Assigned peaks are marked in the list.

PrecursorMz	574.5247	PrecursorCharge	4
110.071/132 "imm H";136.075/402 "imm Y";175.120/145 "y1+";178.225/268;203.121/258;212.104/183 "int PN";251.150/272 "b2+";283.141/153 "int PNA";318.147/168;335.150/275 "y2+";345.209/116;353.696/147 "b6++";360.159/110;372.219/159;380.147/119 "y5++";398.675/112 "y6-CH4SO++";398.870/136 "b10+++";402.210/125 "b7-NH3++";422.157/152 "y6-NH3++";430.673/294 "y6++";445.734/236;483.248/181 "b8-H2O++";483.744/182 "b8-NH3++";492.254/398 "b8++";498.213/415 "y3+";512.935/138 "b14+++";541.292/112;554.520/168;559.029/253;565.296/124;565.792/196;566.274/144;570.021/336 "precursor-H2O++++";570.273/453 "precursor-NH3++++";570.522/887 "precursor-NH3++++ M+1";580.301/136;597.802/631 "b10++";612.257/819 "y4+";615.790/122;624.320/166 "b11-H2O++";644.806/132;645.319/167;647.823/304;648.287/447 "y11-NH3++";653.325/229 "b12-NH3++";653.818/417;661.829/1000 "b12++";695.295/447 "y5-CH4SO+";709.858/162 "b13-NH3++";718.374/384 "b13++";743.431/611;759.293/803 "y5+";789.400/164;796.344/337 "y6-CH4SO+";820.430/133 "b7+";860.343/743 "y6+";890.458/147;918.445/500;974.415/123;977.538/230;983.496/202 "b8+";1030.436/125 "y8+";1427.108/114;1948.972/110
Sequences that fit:
1. HLKTPENYPNAGLTM(+15.99)NYC(+57.02)R, 0.99
Precursor mass error: +5.4 ppm
Intensity explained: 69%
Bond coverage: 13 of 18
Residues the ladder does not order: H1-L2, K3-E6, P9-N10

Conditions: Proteolysis: trypsin. Mass spectrometer: Orbitrap Fusion Lumos. Fragmentation method: HCD.